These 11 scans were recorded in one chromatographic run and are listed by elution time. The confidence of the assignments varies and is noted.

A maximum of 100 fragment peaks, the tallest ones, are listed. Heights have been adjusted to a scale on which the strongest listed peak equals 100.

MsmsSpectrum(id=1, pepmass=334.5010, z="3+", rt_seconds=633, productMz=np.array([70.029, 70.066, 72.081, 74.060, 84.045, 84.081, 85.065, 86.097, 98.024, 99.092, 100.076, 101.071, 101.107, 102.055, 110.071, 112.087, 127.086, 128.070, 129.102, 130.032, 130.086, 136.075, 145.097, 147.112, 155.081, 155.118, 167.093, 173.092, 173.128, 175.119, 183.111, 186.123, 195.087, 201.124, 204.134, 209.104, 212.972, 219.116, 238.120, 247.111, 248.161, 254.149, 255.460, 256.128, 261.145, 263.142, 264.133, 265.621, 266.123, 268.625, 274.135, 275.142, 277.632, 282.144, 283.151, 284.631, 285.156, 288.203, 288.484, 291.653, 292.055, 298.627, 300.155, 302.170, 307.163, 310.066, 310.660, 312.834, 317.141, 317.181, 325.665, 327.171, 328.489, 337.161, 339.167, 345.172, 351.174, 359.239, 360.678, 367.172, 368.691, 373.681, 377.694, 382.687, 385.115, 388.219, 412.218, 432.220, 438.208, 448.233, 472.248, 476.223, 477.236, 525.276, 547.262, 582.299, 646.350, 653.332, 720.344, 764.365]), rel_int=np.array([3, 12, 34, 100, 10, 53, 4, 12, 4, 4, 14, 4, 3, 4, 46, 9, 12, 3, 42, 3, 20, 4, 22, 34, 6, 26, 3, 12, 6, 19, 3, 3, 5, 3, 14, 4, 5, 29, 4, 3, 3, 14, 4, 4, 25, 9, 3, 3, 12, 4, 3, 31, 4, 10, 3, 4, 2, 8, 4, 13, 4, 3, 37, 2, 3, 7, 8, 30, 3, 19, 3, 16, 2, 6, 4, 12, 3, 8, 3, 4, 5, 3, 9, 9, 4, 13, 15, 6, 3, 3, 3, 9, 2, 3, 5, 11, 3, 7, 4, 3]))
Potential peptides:
  GPQLEGADSK 0.80
  something else 0.20
Matched peaks: 147.112: y1, 74.060: y1++, 477.236: y5, 155.081: b2, 525.276: b5, 582.299: b6, 653.332: b7, 129.102: y1-H2O, 130.086: y1-NH3, 351.174: y7-H2O++, 127.086: a2, 70.066: imm P, 84.045: imm E-H2O, 84.081: imm K-NH3, 86.097: imm L/I, 101.071: imm Q, 101.107: imm K, 102.055: imm E

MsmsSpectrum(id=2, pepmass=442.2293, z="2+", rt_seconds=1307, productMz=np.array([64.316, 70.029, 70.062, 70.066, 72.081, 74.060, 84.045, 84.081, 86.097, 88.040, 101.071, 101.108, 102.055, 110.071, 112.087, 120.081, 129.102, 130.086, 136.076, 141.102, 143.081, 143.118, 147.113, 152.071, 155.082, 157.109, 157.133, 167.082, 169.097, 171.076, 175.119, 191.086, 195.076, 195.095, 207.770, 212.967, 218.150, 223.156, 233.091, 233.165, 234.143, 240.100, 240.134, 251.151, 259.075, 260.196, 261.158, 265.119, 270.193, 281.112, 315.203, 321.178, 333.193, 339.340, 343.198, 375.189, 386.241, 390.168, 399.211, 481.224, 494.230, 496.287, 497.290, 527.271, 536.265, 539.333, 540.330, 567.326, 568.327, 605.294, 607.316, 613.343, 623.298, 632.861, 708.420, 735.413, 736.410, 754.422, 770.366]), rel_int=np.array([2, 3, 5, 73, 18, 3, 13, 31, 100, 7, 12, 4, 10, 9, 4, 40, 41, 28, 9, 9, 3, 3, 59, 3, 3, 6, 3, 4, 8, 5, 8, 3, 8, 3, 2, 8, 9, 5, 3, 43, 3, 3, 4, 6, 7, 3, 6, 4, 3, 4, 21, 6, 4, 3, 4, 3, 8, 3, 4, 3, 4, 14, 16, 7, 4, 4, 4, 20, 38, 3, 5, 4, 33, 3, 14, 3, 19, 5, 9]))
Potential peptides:
  LFSSQSSK 0.99
Calculated monoisotopic mass: 882.4447 Da | Precursor error: -0.7 ppm | Bond coverage: 6 of 7 | Source protein: Nuclear pore complex protein Nup153 (ranbp2, Q9TSZ8) | Position in protein: 450-457 | Organism: Bos taurus
Matched peaks: 147.113: y1, 234.143: y2, 321.178: y3, 536.265: y5, 623.298: y6, 770.366: y7, 261.158: b2, 129.102: y1-H2O, 130.086: y1-NH3, 605.294: y6-H2O, 233.165: a2, 84.045: imm Q-NH3, 84.081: imm K-NH3, 86.097: imm L/I, 101.071: imm Q, 101.108: imm K, 120.081: imm F
Apparently also in the isolation window: RLPEAPAK (2+, m/z 441.26): 218.150: y2, 270.193: b2, 315.203: y3, 386.241: y4, 496.287: b4, 567.326: b5, 735.413: b7

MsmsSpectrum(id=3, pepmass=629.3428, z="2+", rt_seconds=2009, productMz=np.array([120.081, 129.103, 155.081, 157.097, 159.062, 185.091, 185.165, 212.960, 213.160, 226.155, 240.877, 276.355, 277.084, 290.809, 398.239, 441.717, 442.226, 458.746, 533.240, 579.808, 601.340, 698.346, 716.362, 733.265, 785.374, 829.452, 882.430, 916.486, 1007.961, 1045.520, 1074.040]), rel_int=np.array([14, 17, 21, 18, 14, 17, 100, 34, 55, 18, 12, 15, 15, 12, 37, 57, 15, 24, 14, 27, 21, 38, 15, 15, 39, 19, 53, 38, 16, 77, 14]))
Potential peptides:
  VLESLDRPNSK 0.99
Calculated monoisotopic mass: 1256.6725 Da | Precursor error: -1.1 ppm | Bond coverage: 6 of 10 | Source protein: BRI3 binding protein (BRI3BP, F6QPX6) | Position in protein: 260-270 | Organism: Bos taurus
Matched peaks: 601.340: y5, 716.362: y6, 829.452: y7, 916.486: y8, 458.746: y8++, 1045.520: y9, 579.808: y10++, 213.160: b2, 129.103: y1-H2O, 185.165: a2

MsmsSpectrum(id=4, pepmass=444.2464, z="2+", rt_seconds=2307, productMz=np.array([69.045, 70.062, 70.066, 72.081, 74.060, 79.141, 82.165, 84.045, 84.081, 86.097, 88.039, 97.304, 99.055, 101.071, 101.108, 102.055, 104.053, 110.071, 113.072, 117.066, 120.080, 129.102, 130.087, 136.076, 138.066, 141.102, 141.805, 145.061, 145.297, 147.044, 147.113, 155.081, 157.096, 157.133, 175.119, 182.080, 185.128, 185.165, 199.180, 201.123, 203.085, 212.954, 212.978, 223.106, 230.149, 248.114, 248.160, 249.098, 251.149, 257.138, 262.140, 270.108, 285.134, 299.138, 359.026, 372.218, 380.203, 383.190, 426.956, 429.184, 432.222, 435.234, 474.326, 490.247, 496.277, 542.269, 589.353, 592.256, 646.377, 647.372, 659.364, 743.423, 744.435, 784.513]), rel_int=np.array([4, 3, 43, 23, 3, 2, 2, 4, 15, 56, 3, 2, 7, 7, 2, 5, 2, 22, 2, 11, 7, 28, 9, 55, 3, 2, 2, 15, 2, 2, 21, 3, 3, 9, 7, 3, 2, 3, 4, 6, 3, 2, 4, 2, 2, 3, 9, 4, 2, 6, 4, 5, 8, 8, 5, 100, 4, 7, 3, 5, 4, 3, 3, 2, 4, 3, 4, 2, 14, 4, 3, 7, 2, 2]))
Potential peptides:
  GSPGDLITK 0.99
Calculated monoisotopic mass: 886.4760 Da | Precursor error: +2.5 ppm | Bond coverage: 6 of 8 | Source protein: Collagen alpha-1(XII) chain (COL12A1, F1N401) | Position in protein: 906-914 | Organism: Bos taurus
Matched peaks: 147.113: y1, 248.160: y2, 474.326: y4, 589.353: y5, 646.377: y6, 743.423: y7, 372.218: y7++, 145.061: b2, 299.138: b4, 129.102: y1-H2O, 130.087: y1-NH3, 230.149: y2-H2O, 117.066: a2, 435.234: precursor-H2O++, 155.081: PG internal, 270.108: PGD internal, 383.190: PGDL internal, 496.277: PGDLI internal, 70.066: imm P, 74.060: imm T, 84.081: imm K-NH3, 86.097: imm L/I, 88.039: imm D, 101.108: imm K

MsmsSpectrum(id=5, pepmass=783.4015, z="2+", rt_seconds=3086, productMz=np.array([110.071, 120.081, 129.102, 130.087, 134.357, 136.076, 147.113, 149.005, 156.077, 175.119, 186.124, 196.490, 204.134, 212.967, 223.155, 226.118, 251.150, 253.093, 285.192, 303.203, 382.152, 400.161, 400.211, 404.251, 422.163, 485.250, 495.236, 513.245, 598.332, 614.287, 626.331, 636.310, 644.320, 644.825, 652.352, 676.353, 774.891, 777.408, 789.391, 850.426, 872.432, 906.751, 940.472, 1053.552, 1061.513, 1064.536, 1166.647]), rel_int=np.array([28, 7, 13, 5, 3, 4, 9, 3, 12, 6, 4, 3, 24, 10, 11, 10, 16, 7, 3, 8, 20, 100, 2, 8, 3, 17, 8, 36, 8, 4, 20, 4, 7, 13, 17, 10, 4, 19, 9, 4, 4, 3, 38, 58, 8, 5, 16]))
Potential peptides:
  FDHILYTGNTTVGK 0.99
Calculated monoisotopic mass: 1564.7886 Da | Precursor error: -0.1 ppm | Bond coverage: 10 of 13 | Source protein: Aldehyde dehydrogenase family 3 member A2 (ALDH3A2, A0A3Q1LJ52) | Position in protein: 223-236 | Organism: Bos taurus
Matched peaks: 147.113: y1, 204.134: y2, 303.203: y3, 404.251: y4, 777.408: y8, 940.472: y9, 1053.552: y10, 1166.647: y11, 652.352: y12++, 400.161: b3, 513.245: b4, 626.331: b5, 789.391: b6, 1061.513: b9, 129.102: y1-H2O, 130.087: y1-NH3, 186.124: y2-H2O, 285.192: y3-H2O, 382.152: b3-H2O, 495.236: b4-H2O, 872.432: b7-H2O, 485.250: a4, 598.332: a5, 774.891: precursor-NH3++, 223.155: HI-CO internal, 251.150: HI internal, 253.093: DH internal, 110.071: imm H, 120.081: imm F, 136.076: imm Y

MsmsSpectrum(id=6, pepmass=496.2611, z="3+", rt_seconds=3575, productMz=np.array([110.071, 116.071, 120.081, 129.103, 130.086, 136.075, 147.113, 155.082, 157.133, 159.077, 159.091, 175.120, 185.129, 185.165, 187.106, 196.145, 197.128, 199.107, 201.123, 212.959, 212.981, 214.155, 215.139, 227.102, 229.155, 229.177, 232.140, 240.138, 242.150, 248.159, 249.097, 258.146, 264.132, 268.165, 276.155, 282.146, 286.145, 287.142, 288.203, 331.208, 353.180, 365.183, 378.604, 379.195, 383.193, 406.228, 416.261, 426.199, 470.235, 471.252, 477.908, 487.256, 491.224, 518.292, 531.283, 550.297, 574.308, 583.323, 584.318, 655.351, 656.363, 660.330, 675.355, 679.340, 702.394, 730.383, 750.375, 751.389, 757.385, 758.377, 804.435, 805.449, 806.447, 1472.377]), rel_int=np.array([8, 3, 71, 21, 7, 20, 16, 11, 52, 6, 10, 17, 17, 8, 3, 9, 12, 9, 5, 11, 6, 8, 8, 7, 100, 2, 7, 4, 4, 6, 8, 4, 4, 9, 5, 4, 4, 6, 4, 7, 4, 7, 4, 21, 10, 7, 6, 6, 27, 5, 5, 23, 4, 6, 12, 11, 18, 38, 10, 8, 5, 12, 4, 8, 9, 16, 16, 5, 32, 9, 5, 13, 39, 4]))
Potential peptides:
  TRPDLFPEDLQR 0.99
Calculated monoisotopic mass: 1485.7576 Da | Precursor error: +2.6 ppm | Bond coverage: 7 of 11 | Source protein: Rho guanine nucleotide exchange factor 1 (ARHGEF1, A0AAA9TE39) | Position in protein: 253-264 | Organism: Bos taurus
Matched peaks: 175.120: y1, 416.261: y3, 531.283: y4, 660.330: y5, 757.385: y6, 379.195: y6++, 470.235: b4, 583.323: b5, 730.383: b6, 702.394: a6, 487.256: LFPE internal, 120.081: imm F

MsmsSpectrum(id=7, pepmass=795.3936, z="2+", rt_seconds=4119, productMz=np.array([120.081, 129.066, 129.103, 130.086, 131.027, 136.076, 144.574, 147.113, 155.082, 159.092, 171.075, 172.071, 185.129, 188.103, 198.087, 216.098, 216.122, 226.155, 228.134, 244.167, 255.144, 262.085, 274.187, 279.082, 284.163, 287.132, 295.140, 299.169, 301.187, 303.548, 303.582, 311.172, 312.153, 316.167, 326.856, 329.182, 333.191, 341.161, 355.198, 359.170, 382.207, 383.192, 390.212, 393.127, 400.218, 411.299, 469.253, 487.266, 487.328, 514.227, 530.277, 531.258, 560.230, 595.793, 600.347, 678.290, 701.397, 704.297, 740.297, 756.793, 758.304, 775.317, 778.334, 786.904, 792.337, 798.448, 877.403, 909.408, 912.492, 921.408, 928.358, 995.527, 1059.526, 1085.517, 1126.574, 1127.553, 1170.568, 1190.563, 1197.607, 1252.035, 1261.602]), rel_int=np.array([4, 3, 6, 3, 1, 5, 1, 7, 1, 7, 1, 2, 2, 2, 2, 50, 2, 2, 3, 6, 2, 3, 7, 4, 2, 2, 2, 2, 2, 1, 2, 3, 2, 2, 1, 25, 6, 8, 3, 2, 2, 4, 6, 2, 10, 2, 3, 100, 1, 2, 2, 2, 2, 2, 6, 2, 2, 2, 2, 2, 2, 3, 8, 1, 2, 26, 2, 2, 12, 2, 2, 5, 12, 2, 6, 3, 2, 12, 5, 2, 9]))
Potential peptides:
  TNLAMM[+15.9949]NPTLPGWK 0.99
Calculated monoisotopic mass: 1588.7742 Da | Precursor error: -1.0 ppm | Bond coverage: 12 of 13 | Source protein: Phosphoenolpyruvate carboxykinase, cytosolic [GTP] (PCK1, Q8HYZ4) | Position in protein: 291-304 | Organism: Bos taurus
Matched peaks: 147.113: y1, 333.191: y2, 390.212: y3, 487.266: y4, 600.347: y5, 701.397: y6, 798.448: y7, 912.492: y8, 1059.526: y9, 1190.563: y10, 595.793: y10++, 1261.602: y11, 216.098: b2, 329.182: b3, 400.218: b4, 531.258: b5, 678.290: b6, 792.337: b7, 129.103: y1-H2O, 130.086: y1-NH3, 316.167: y2-NH3, 469.253: y4-H2O, 995.527: y9-CH4SO, 1126.574: y10-CH4SO, 1197.607: y11-CH4SO, 198.087: b2-H2O, 311.172: b3-H2O, 312.153: b3-NH3, 382.207: b4-H2O, 383.192: b4-NH3, 514.227: b5-NH3, 1085.517: b10-H2O, 188.103: a2, 301.187: a3, 155.082: PG internal, 185.129: LA internal, 228.134: NL internal, 262.085: M[+15.9949]N internal, 279.082: MM[+15.9949] internal, 299.169: NLA internal, 341.161: PGW internal, 393.127: MM[+15.9949]N internal, 159.092: imm W

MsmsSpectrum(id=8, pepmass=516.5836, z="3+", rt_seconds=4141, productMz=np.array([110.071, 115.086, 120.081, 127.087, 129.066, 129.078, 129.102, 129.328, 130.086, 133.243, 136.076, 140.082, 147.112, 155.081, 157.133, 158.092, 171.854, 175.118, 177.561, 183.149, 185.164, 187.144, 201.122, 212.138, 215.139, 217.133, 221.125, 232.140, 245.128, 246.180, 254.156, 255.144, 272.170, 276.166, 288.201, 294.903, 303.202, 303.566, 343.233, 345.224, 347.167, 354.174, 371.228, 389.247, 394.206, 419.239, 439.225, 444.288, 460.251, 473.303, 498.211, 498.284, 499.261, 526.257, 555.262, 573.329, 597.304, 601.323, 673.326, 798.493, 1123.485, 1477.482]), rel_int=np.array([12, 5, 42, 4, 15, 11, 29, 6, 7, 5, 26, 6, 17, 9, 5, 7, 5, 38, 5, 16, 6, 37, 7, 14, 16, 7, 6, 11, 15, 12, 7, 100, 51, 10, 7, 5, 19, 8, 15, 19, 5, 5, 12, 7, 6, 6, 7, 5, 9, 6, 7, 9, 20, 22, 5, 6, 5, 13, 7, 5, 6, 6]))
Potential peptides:
  TIPIDGDYFSYTR 0.99
Calculated monoisotopic mass: 1546.7304 Da | Precursor error: -0.9 ppm | Bond coverage: 7 of 12 | Source protein: Aldehyde dehydrogenase, mitochondrial (ALDH2, P20000) | Position in protein: 163-175 | Organism: Bos taurus
Matched peaks: 175.118: y1, 276.166: y2, 439.225: y3, 526.257: y4, 673.326: y5, 1123.485: y9, 215.139: b2, 158.092: y1-NH3, 187.144: a2, 120.081: imm F, 136.076: imm Y

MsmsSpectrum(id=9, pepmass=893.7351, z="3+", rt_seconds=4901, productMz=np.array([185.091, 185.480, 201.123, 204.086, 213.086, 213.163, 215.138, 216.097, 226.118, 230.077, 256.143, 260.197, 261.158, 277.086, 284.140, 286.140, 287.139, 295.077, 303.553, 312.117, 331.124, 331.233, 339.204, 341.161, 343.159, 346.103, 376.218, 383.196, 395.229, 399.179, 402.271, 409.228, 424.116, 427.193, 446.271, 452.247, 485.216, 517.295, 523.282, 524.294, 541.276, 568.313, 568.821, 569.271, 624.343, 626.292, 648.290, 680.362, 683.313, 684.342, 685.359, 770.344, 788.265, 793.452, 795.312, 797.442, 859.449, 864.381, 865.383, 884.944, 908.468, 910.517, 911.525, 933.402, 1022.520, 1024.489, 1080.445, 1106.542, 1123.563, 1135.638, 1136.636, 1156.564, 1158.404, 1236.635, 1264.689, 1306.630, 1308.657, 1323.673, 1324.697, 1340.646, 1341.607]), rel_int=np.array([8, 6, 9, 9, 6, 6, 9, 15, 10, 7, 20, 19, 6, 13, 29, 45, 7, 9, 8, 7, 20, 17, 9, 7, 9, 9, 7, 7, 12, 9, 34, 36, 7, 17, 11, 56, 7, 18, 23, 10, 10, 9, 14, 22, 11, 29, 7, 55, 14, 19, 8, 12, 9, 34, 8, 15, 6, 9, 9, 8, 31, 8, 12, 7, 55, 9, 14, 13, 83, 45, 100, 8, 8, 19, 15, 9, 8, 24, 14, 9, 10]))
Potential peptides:
  VADPWGGSYM[+15.9949]M[+15.9949]ESLTNDIYDAALK 0.99
Calculated monoisotopic mass: 2678.1880 Da | Precursor error: -1.7 ppm | Bond coverage: 19 of 23 | Source protein: Methylmalonyl-CoA mutase, mitochondrial (MMUT, Q9GK13) | Position in protein: 421-444 | Organism: Bos taurus
Matched peaks: 260.197: y2, 331.233: y3, 402.271: y4, 517.295: y5, 680.362: y6, 793.452: y7, 908.468: y8, 1022.520: y9, 1123.563: y10, 1236.635: y11, 1323.673: y12, 286.140: b3, 383.196: b4, 569.271: b5, 626.292: b6, 683.313: b7, 770.344: b8, 933.402: b9, 1080.445: b10, 1106.542: y10-NH3, 1306.630: y12-NH3, 865.383: y15-NH3++, 541.276: a5, 185.091: DP-CO internal, 201.123: SL internal, 213.086: DP internal, 215.138: LT internal, 216.097: TN internal, 230.077: ND internal, 256.143: PW-CO internal, 277.086: M[+15.9949]E internal, 284.140: PW internal, 295.077: M[+15.9949]M[+15.9949] internal, 331.124: TND internal, 341.161: PWG internal, 343.159: NDI internal, 485.216: PWGGS internal

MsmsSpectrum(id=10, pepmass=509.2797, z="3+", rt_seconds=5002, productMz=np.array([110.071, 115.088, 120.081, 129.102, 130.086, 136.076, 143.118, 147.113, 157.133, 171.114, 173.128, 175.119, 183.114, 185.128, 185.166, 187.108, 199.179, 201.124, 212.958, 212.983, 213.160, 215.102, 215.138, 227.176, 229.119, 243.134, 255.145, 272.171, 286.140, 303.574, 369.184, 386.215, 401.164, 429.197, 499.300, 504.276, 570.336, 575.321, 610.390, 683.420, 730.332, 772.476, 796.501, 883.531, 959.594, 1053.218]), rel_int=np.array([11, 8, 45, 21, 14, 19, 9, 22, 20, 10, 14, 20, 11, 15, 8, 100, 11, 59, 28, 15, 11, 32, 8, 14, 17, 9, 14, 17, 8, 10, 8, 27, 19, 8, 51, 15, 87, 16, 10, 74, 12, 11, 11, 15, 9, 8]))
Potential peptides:
  DVADIESILALNPR 0.99
Calculated monoisotopic mass: 1524.8148 Da | Precursor error: +1.6 ppm | Bond coverage: 11 of 13 | Source protein: Dihydropyrimidine dehydrogenase [NADP(+)] (DPYD, Q28007) | Position in protein: 8-21 | Organism: Bos taurus
Matched peaks: 175.119: y1, 272.171: y2, 386.215: y3, 499.300: y4, 570.336: y5, 683.420: y6, 796.501: y7, 883.531: y8, 215.102: b2, 286.140: b3, 401.164: b4, 730.332: b7, 255.145: y2-NH3, 369.184: y3-NH3, 187.108: a2, 143.118: VA-CO internal, 157.133: LA-CO internal, 171.114: VA internal, 173.128: SI-CO internal, 183.114: SI-H2O internal, 185.128: LA internal, 199.179: IL-CO internal, 201.124: SI internal, 215.138: IE-CO internal, 227.176: IL internal, 229.119: DI internal, 243.134: IE internal, 429.197: ADIE internal

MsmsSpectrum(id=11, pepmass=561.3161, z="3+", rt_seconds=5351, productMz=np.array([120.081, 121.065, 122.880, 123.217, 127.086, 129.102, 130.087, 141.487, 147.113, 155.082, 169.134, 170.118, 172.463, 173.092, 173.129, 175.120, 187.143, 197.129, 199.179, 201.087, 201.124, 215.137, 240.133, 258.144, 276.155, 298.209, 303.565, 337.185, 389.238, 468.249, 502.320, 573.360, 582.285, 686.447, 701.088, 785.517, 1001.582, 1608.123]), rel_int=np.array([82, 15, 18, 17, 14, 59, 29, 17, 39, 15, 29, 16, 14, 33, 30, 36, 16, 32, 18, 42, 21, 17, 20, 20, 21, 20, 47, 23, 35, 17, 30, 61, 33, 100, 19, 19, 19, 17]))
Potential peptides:
  AEQGPVVDTVLALLEK 0.99
Calculated monoisotopic mass: 1680.9298 Da | Precursor error: -2.0 ppm | Bond coverage: 10 of 15 | Source protein: Carnosine synthase 1 (CARNS1, A0AAA9TNE9) | Position in protein: 320-335 | Organism: Bos taurus
Matched peaks: 147.113: y1, 276.155: y2, 389.238: y3, 502.320: y4, 573.360: y5, 686.447: y6, 785.517: y7, 1001.582: y9, 201.087: b2, 582.285: b6, 129.102: y1-H2O, 130.087: y1-NH3, 258.144: y2-H2O, 173.092: a2, 127.086: GP-CO internal, 155.082: GP internal, 169.134: PV-CO internal, 173.129: TV-CO internal, 197.129: PV internal, 201.124: TV internal, 298.209: LAL internal

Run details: Organism of origin: Bos taurus. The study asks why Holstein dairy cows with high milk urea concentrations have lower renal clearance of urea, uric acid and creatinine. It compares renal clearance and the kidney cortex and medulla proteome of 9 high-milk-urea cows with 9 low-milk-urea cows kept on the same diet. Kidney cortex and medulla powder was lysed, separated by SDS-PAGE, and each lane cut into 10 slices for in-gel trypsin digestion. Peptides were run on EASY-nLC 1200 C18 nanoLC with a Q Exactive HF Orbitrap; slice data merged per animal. Sample details: strain: German Holstein; material: kidney cortex and medulla; medium: total mixed ration, 15% crude protein. The proteins were cleaved with trypsin. What were the spectra measured on? Q Exactive HF.